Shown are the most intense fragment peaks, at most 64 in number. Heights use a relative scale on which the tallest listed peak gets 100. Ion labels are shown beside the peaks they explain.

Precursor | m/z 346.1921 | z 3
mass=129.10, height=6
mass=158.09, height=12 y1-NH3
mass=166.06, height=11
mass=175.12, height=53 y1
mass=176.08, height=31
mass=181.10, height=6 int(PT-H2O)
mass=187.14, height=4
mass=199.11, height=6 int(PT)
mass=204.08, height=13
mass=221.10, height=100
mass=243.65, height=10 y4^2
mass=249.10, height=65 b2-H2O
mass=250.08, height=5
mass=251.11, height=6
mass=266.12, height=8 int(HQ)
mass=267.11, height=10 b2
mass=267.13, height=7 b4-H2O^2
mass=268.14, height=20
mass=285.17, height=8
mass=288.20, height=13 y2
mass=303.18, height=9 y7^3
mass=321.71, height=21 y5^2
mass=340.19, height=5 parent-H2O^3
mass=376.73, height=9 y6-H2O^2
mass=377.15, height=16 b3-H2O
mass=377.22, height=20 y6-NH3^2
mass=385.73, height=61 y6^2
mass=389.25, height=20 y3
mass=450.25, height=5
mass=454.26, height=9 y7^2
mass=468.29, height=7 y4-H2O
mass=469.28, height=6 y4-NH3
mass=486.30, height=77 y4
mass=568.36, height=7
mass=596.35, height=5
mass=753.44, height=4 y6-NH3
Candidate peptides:
  EHQRPTLR [0.99]
Modified residues: none; Theoretical neutral mass: 1035.5574 Da; Error: -2.8 ppm; Share of listed intensity explained: 67%; Backbone bonds with an ion: 7 of 7; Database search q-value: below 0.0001; Organism: Rattus norvegicus

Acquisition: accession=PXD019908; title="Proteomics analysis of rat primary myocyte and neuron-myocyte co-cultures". Biological source: Rattus norvegicus. The proteins underwent trypsin digestion. Instrument | Q Exactive.